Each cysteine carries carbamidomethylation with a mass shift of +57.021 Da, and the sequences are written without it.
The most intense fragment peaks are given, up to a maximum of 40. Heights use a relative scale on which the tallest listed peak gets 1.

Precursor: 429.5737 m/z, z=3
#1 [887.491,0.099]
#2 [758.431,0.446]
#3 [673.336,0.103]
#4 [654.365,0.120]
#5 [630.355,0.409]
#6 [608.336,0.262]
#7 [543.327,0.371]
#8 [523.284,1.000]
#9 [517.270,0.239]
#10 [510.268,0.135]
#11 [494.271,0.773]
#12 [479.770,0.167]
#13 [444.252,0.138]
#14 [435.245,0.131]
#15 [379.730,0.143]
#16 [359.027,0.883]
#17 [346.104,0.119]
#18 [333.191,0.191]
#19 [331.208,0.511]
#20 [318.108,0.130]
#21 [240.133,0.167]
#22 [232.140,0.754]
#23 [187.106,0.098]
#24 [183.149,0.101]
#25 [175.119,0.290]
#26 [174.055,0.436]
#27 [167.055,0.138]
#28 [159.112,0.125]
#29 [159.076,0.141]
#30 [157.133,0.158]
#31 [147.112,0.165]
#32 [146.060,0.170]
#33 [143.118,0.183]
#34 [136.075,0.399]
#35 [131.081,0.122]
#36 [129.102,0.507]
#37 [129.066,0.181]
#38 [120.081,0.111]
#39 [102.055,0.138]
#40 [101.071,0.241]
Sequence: AGISAEKLENVR (99%)
Error: +0.2 ppm | Intensity explained: 31% | Cleavages seen: 9 of 11
Matched peaks:
101.071 → a(2)
102.055 → imm E
129.066 → b(2)
175.119 → y(1)
379.730 → y(6) 2+
435.245 → y(7)-H2O 2+
444.252 → y(7) 2+
479.770 → y(8) 2+
517.270 → y(4)
523.284 → y(9) 2+
608.336 → y(11) 2+
630.355 → y(5)
887.491 → y(7)

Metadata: Taxonomy: Marchantia polymorpha. The sample: run type: fraction series; material: thallus with rhizoids; pooled conditions: Tak-1, Tak-2, Mpfer-1, Mpmri-1; extract: strong cation exchange fractionation; fraction: SCX fraction 8. The enzyme used for digestion was trypsin. The instrument was Q Exactive Plus, and the fragmentation method was HCD.